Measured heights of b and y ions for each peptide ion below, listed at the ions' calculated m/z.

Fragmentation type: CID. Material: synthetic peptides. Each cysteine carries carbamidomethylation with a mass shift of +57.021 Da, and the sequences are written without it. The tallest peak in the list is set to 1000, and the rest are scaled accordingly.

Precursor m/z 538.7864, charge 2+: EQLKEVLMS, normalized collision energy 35
237.0903 | 441 "y2"; 250.1474 | 4 "b4^2+"
258.1085 | 52 "b2"; 314.6687 | 36 "b5^2+"
350.1744 | 228 "y3"; 364.2029 | 18 "b6^2+"
371.1925 | 39 "b3"; 410.2359 | 64 "y7^2+"
420.7449 | 147 "b7^2+"; 449.2428 | 64 "y4"
474.2652 | 44 "y8^2+"; 486.2652 | 1000 "b8^2+"
499.2875 | 16 "b4"; 578.2854 | 67 "y5"
628.3301 | 17 "b5"; 706.3804 | 140 "y6"
727.3985 | 99 "b6"; 819.4645 | 147 "y7"
840.4825 | 469 "b7"; 947.5230 | 19 "y8"
971.5230 | 71 "b8"

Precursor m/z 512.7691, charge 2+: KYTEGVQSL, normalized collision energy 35
219.1339 | 459 "y2"; 290.1423 | 1 "b5^2+"
292.1656 | 71 "b2"; 339.6765 | 8 "b6^2+"
347.1925 | 542 "y3"; 393.2133 | 127 "b3"
403.7058 | 44 "b7^2+"; 446.2609 | 18 "y4"
447.2218 | 458 "b8^2+"; 522.2559 | 147 "b4"
579.2773 | 31 "b5"; 632.3250 | 120 "y6"
678.3457 | 1000 "b6"; 733.3727 | 73 "y7"
806.4043 | 870 "b7"; 893.4363 | 271 "b8"
896.4360 | 16 "y8"

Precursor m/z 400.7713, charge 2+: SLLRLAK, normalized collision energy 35
147.1128 | 206 "y1"; 201.1234 | 214 "b2"
218.1499 | 55 "y2"; 235.6579 | 3 "b4^2+"
244.1712 | 1 "y4^2+"; 292.2000 | 17 "b5^2+"
300.7132 | 150 "y5^2+"; 314.2074 | 141 "b3"
327.7185 | 16 "b6^2+"; 331.2340 | 74 "y3"
357.2552 | 176 "y6^2+"; 470.3085 | 153 "b4"
487.3351 | 184 "y4"; 583.3926 | 275 "b5"
600.4191 | 1000 "y5"; 654.4297 | 974 "b6"
713.5032 | 15 "y6"

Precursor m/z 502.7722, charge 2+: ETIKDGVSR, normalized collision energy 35
175.1190 | 169 "y1"; 231.0975 | 74 "b2"
236.6419 | 3 "b4^2+"; 262.1510 | 157 "y2"
267.1375 | 4 "y5^2+"; 322.6661 | 124 "b6^2+"
331.1850 | 290 "y6^2+"; 344.1816 | 38 "b3"
361.2194 | 27 "y3"; 372.2003 | 15 "b7^2+"
387.7271 | 477 "y7^2+"; 415.7163 | 26 "b8^2+"
418.2408 | 818 "y4"; 438.2509 | 441 "y8^2+"
472.2766 | 199 "b4"; 533.2678 | 1000 "y5"
587.3035 | 196 "b5"; 644.3250 | 31 "b6"
661.3628 | 620 "y6"; 743.3934 | 65 "b7"
774.4468 | 177 "y7"; 830.4254 | 115 "b8"
875.4945 | 1 "y8"

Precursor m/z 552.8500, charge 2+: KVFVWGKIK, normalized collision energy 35
223.1603 | 2 "y4^2+"; 228.1707 | 83 "b2"
260.1969 | 63 "y2"; 316.2000 | 4 "y5^2+"
359.2078 | 11 "b6^2+"; 365.7342 | 12 "y6^2+"
375.2391 | 83 "b3"; 388.2918 | 29 "y3"
423.2552 | 9 "b7^2+"; 439.2683 | 62 "y7^2+"
445.3133 | 199 "y4"; 474.3075 | 162 "b4"
479.7973 | 93 "b8^2+"; 488.8026 | 323 "y8^2+"
631.3926 | 380 "y5"; 660.3868 | 106 "b5"
717.4083 | 35 "b6"; 730.4610 | 264 "y6"
845.5032 | 168 "b7"; 877.5294 | 1000 "y7"
958.5873 | 288 "b8"; 976.5978 | 596 "y8"

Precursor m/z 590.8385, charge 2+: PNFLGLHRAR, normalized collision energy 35
175.1190 | 264 "y1"; 212.1030 | 666 "b2"
246.1561 | 195 "y2"; 355.2144 | 83 "y6^2+"
359.1714 | 1000 "b3"; 390.2136 | 27 "b7^2+"
402.2572 | 132 "y3"; 411.7565 | 151 "y7^2+"
468.2641 | 327 "b8^2+"; 472.2554 | 201 "b4"
485.2907 | 763 "y8^2+"; 503.7827 | 224 "b9^2+"
529.2769 | 146 "b5"; 539.3161 | 628 "y4"
542.3121 | 490 "y9^2+"; 642.3610 | 159 "b6"
652.4001 | 145 "y5"; 709.4216 | 513 "y6"
779.4199 | 228 "b7"; 822.5057 | 186 "y7"
935.5210 | 460 "b8"; 969.5741 | 66 "y8"
1006.5581 | 770 "b9"; 1083.6171 | 6 "y9"

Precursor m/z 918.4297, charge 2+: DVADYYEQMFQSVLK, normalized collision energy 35
260.1969 | 28 "y2"; 286.1397 | 86 "b3"
359.2653 | 66 "y3"; 401.1667 | 68 "b4"
426.7360 | 132 "y7^2+"; 446.2973 | 688 "y4"
555.2866 | 91 "y9^2+"; 564.2300 | 288 "b5"
574.3559 | 331 "y5"; 718.3500 | 123 "y11^2+"
721.4243 | 688 "y6"; 727.2933 | 294 "b6"
811.3820 | 379 "y13^2+"; 852.4648 | 573 "y7"
856.3359 | 442 "b7"; 860.9162 | 173 "y14^2+"
980.5234 | 928 "y8"; 984.3945 | 90 "b8"
1109.5659 | 1000 "y9"; 1115.4351 | 503 "b9"
1262.5034 | 358 "b10"; 1272.6293 | 879 "y10"
1390.5620 | 425 "b11"; 1435.6926 | 165 "y11"
1477.5940 | 198 "b12"; 1550.7196 | 74 "y12"
1576.6625 | 191 "b13"; 1621.7567 | 102 "y13"
1689.7465 | 242 "b14"

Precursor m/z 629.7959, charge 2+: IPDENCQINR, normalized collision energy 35
211.1441 | 7 "b2"; 289.1619 | 38 "y2"
326.1711 | 11 "b3"; 345.6712 | 1 "y5^2+"
402.2459 | 32 "y3"; 402.6927 | 32 "y6^2+"
455.2137 | 14 "b4"; 467.2140 | 2 "y7^2+"
524.7275 | 10 "y8^2+"; 530.3045 | 27 "y4"
569.2566 | 12 "b5"; 573.2538 | 1000 "y9^2+"
690.3351 | 41 "y5"; 729.2872 | 4 "b6"
804.3781 | 63 "y6"; 857.3458 | 20 "b7"
933.4207 | 51 "y7"; 970.4299 | 15 "b8"
1048.4476 | 91 "y8"; 1084.4728 | 10 "b9"
1145.5004 | 32 "y9"

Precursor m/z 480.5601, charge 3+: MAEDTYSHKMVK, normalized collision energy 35
147.1128 | 5 "y1"; 189.1145 | 1 "y3^2+"
203.0849 | 69 "b2"; 246.1812 | 3 "y2"
253.1620 | 1 "y4^2+"; 332.1275 | 15 "b3"
365.2074 | 7 "y6^2+"; 377.2217 | 6 "y3"
446.7391 | 9 "y7^2+"; 447.1544 | 27 "b4"
497.2629 | 90 "y8^2+"; 505.3167 | 7 "y4"
532.2293 | 4 "b9^2+"; 548.2021 | 6 "b5"
554.7764 | 115 "y9^2+"; 597.7495 | 8 "b10^2+"
619.2977 | 724 "y10^2+"; 642.3755 | 9 "y5"
647.2838 | 45 "b11^2+"; 654.8163 | 1000 "y11^2+"
711.2654 | 3 "b6"; 729.4076 | 10 "y6"
798.2974 | 1 "b7"; 892.4709 | 3 "y7"
935.3564 | 1 "b8"; 993.5186 | 1 "y8"
1063.4513 | 3 "b9"; 1108.5455 | 1 "y9"

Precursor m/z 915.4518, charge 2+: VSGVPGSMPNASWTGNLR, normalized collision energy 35
288.2030 | 1 "y2"; 343.1976 | 18 "b4"
402.2459 | 1 "y3"; 440.2504 | 2 "b5"
459.2674 | 10 "y4"; 497.2718 | 2 "b6"
558.2833 | 5 "y10^2+"; 560.3151 | 20 "y5"
584.3038 | 10 "b7"; 667.3195 | 1 "y12^2+"
695.8303 | 2 "y13^2+"; 715.3444 | 56 "b8"
744.3566 | 1000 "y14^2+"; 746.3944 | 23 "y6"
793.8908 | 16 "y15^2+"; 812.3971 | 1 "b9"
822.4016 | 29 "y16^2+"; 833.4265 | 26 "y7"
865.9176 | 7 "y17^2+"; 904.4636 | 8 "y8"
926.4400 | 1 "b10"; 997.4772 | 12 "b11"
1018.5065 | 4 "y9"; 1084.5092 | 7 "b12"
1115.5592 | 189 "y10"; 1246.5997 | 31 "y11"
1270.5885 | 10 "b13"; 1333.6317 | 8 "y12"
1371.6361 | 5 "b14"; 1390.6532 | 11 "y13"
1428.6576 | 1 "b15"; 1487.7059 | 200 "y14"
1542.7006 | 2 "b16"; 1586.7744 | 2 "y15"
1643.7959 | 1 "y16"; 1655.7847 | 3 "b17"

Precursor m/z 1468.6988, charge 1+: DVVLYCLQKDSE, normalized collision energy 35
427.2551 | 18 "b4"; 478.2144 | 58 "y4"
590.3184 | 66 "b5"; 606.2729 | 93 "y5"
719.3570 | 142 "y6"; 750.3491 | 122 "b6"
863.4332 | 185 "b7"; 879.3876 | 274 "y7"
991.4918 | 125 "b8"; 1042.4509 | 262 "y8"
1119.5867 | 77 "b9"; 1155.5350 | 255 "y9"
1234.6136 | 1000 "b10"; 1254.6035 | 137 "y10"
1321.6456 | 397 "b11"; 1353.6719 | 206 "y11"

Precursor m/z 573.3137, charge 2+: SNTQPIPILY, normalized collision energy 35
182.0812 | 245 "y1"; 202.0822 | 23 "b2"
295.1652 | 239 "y2"; 303.1299 | 33 "b3"
408.2493 | 750 "y3"; 431.1885 | 267 "b4"
505.3021 | 1000 "y4"; 528.2413 | 151 "b5"
618.3861 | 25 "y5"; 641.3253 | 924 "b6"
715.4389 | 803 "y6"; 738.3781 | 21 "b7"
843.4974 | 5 "y7"; 851.4622 | 344 "b8"
944.5452 | 17 "y8"; 964.5462 | 473 "b9"